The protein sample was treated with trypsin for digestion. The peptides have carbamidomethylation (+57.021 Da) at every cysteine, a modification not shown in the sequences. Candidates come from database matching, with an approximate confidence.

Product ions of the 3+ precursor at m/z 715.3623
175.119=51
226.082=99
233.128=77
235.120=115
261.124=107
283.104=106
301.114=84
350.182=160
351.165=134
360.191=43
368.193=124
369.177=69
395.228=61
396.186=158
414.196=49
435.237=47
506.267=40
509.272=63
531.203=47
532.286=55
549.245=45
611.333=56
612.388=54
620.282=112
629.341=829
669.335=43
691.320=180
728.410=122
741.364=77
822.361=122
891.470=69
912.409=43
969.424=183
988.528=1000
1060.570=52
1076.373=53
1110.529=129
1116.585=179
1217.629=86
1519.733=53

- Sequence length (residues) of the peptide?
  Peptide length = 20 residues.

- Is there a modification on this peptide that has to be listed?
  No.

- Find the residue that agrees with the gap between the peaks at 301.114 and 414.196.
  A gap of 113.082 fits leucine or isoleucine (L/I), residue mass 113.084.

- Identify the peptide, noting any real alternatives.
  ENGILVDDATGAPYVPHFTK
Confidence in the match: 99%
Close rivals: none close

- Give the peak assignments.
  226.082  b2-H2O
233.128  internal PY-CO
235.120  internal PH
261.124  internal PY
283.104  b3-H2O
301.114  b3
360.191  internal PYV
395.228  y3
396.186  b4-H2O
414.196  b4
509.272  b5-H2O
532.286  y4
611.333  y5-H2O
629.341  y5
728.410  y6
741.364  b7
891.470  y7
988.528  y8
1116.585  y10
1217.629  y11
Probably co-isolated: ECPNETCGAGVFMAAMQDR, 3+, precursor 715.29. Ions: y1 175.119, y4 549.245, y5 620.282, y6 691.320, y7 822.361, y8 969.424, b10 1076.373